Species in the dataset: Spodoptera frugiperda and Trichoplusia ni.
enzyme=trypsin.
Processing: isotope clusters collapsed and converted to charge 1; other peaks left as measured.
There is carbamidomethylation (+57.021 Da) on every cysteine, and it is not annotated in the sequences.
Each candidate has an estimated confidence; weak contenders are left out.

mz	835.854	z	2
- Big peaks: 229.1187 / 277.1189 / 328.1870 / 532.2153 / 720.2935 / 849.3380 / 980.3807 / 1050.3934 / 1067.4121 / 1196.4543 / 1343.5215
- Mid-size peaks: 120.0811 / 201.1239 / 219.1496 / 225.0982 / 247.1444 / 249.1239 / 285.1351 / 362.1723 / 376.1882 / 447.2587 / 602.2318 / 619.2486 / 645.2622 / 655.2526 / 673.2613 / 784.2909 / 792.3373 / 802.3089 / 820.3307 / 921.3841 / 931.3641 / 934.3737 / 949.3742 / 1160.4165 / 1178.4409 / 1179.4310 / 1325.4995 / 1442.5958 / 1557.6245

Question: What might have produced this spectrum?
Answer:
  LDVFESMETSHFND | firm, 99%

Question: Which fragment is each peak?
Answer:
120.08,imm F
201.12,a2+
219.15,int(VF-CO)
225.10,int(SH)
229.12,b2+
247.14,int(VF)
249.12,int(FE-CO)
277.12,int(FE)
285.14,int(HF)
328.19,b3+
362.17,int(DVF)
376.19,int(VFE)
532.22,y4+
619.25,y5+
720.29,y6+
849.34,y7+
980.38,y8+
1050.39,y9-NH3+
1067.41,y9+
1178.44,y10-H2O+
1179.43,y10-NH3+
1196.45,y10+
1343.52,y11+
1442.60,y12+
1557.62,y13+